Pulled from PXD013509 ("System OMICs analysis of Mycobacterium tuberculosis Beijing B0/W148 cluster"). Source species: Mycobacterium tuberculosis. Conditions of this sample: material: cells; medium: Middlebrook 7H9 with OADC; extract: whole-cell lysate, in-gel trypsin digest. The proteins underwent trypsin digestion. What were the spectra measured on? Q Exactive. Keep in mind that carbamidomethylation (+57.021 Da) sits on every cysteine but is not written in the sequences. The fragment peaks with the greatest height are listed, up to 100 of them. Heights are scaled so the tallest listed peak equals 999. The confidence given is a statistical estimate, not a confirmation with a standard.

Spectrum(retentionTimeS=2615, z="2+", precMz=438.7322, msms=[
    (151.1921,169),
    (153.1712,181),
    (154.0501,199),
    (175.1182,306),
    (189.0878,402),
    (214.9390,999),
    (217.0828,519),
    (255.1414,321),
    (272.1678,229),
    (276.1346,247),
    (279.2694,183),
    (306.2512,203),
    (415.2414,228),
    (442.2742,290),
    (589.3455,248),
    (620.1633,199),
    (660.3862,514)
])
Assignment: SEAFGIPR (99%)
Mods: none | Calculated mass: 875.4501 Da | Mass error: -0.3 ppm | Intensity explained: 57% | Cleavages seen: 5 of 7 | Protein match: Proteasome-associated ATPase (mpa, P9WQN5) | Position in protein: 7-14
Marked peaks:
mz,ion
175.1182,y1
189.0878,a2
217.0828,b2
255.1414,y2-NH3
272.1678,y2
276.1346,int AFG
442.2742,y4
589.3455,y5
660.3862,y6